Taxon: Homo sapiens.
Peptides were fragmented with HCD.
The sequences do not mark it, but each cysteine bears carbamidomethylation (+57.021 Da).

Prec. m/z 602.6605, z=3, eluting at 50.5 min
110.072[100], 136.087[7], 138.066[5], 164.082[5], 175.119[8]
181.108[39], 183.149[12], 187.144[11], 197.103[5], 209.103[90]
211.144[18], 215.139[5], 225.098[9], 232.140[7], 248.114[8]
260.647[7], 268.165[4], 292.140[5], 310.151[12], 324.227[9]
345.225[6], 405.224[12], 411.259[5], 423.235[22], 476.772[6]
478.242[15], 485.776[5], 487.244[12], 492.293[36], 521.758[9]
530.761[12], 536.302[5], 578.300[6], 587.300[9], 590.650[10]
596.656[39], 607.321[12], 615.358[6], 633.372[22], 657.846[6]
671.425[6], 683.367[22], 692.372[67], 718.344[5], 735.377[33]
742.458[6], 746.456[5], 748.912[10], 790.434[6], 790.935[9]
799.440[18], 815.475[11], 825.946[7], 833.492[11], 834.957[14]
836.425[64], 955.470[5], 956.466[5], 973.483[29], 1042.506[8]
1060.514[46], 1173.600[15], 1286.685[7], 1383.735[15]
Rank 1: HATLPLLSHTQDFLGR
Assignment confidence: secure
Mods: none
Calculated mass: 1804.9584 Da
Intensity explained: 95%
From protein: Killer cell lectin-like receptor subfamily G member 2 (KLRG2, A4D1S0)
Position in protein: 325-340
Observed mass: 1804.960 Da
Peak assignments:
175.119 → y1
232.140 → y2
345.225 → y3
492.293 → y4
607.321 → y5
735.377 → y6
836.425 → y7
973.483 → y8
487.244 → y8^2+
1060.514 → y9
530.761 → y9^2+
1173.600 → y10
587.300 → y10^2+
1286.685 → y11
1383.735 → y12
692.372 → y12^2+
748.912 → y13^2+
799.440 → y14^2+
834.957 → y15^2+
209.103 → b2
310.151 → b3
423.235 → b4
260.647 → b5^2+
633.372 → b6
746.456 → b7
833.492 → b8
485.776 → b9^2+
536.302 → b10^2+
657.846 → b12^2+
718.344 → y6-NH3
955.470 → y8-H2O
956.466 → y8-NH3
478.242 → y8-H2O^2+
1042.506 → y9-H2O
521.758 → y9-H2O^2+
578.300 → y10-H2O^2+
683.367 → y12-H2O^2+
790.434 → y14-H2O^2+
825.946 → y15-H2O^2+
292.140 → b3-H2O
405.224 → b4-H2O
615.358 → b6-H2O
815.475 → b8-H2O
476.772 → b9-H2O^2+
181.108 → a2
596.656 → prec-H2O^3+
183.149 → internal LP-CO
187.144 → internal TL-CO
197.103 → internal SH-CO
211.144 → internal LP
215.139 → internal TL
225.098 → internal SH
324.227 → internal LPL
411.259 → internal PLLS
110.072 → Imm-H
790.935 → y14-H2O^2+ iso1